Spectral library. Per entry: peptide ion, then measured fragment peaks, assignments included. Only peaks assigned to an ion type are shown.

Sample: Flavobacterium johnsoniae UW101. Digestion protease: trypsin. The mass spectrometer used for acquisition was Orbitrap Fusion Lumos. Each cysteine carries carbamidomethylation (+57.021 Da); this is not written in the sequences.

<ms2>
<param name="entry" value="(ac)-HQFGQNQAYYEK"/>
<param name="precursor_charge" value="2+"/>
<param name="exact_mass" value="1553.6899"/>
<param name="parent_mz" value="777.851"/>
<peak_mz>136.075 147.112 152.081 180.077 258.145 276.155 290.125 291.108 308.135 439.220 441.696 602.283 768.846 769.347 936.402 953.422 1099.466 1100.500 1247.566</peak_mz>
<abundance>78 48 100 28 60 38 59 34 37 37 23 37 35 43 37 58 25 43 65</abundance>
<ion>"immonium Y" "y1" "a1" "b1" "y2-H2O" "y2" "b2-H2O" "b2-NH3" "b2" "y3" "b7++" "y4" "precursor-H2O++" "precursor-H2O++ M+1" "b8-NH3" "b8" "b9-NH3" "y9" "y10"</ion>
</ms2>
Posterior probability: 0.85

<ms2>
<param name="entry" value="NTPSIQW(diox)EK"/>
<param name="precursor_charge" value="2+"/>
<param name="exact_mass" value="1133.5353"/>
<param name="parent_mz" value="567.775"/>
<peak_mz>129.102 130.086 147.113 157.097 185.092 188.103 199.071 199.108 216.098 258.145 276.155 280.166 296.123 298.176 347.135 426.234 451.225 460.229 476.212 494.224 622.282 644.304 735.366 773.349 804.388 822.399 901.437 919.451</peak_mz>
<abundance>10 5 16 4 12 62 4 5 29 23 40 8 4 8 18 10 23 38 5 12 9 39 19 10 18 31 13 100</abundance>
<ion>"y1-H2O" "y1-NH3" "y1" "int. PS-CO" "int. PS" "a2" "b2-NH3" "int. TP" "b2" "y2-H2O" "y2" "int. PSI-H2O" "b3-NH3" "int. PSI" "int. QW(diox)" "int. PSIQ" "y7-H2O++" "y7++" "y3-H2O" "y3" "y4" "int. PSIQW(diox)" "y5" "int. PSIQW(diox)E" "y6-H2O" "y6" "y7-H2O" "y7"</ion>
</ms2>
Posterior probability: 0.90